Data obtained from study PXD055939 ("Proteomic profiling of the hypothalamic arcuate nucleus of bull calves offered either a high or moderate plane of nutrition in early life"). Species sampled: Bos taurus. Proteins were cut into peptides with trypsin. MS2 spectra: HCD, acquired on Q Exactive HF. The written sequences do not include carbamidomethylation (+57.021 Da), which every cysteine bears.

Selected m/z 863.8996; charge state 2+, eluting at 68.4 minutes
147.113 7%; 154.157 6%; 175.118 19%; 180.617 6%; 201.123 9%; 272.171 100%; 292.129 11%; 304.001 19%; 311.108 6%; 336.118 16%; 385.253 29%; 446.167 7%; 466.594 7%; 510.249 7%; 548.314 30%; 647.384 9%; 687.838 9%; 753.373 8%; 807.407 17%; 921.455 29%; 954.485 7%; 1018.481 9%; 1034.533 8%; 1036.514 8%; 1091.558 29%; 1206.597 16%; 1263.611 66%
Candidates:
1. DGYQGDGLNCVYIPR (firm, 99%)
Chemical formula: C74H111N21O25S
Monoisotopic mass: 1725.7781 Da
Matched intensity: 80%
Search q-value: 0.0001
Observed mass: 1725.785 Da
Residues whose order the peaks leave open: D1-Y3
Assignments:
* 175.118 = y1 +R
* 272.171 = y2 +P
* 385.253 = y3 +I
* 548.314 = y4 +Y
* 647.384 = y5 +V
* 807.407 = y6 +C
* 921.455 = y7 +N
* 1034.533 = y8 +L
* 1091.558 = y9 +G
* 1206.597 = y10 +D
* 1263.611 = y11 +G
* 336.118 = b3 +DGY
* 687.838 = y12-NH3^2
* 446.167 = b4-H2O
* 292.129 = internal YQ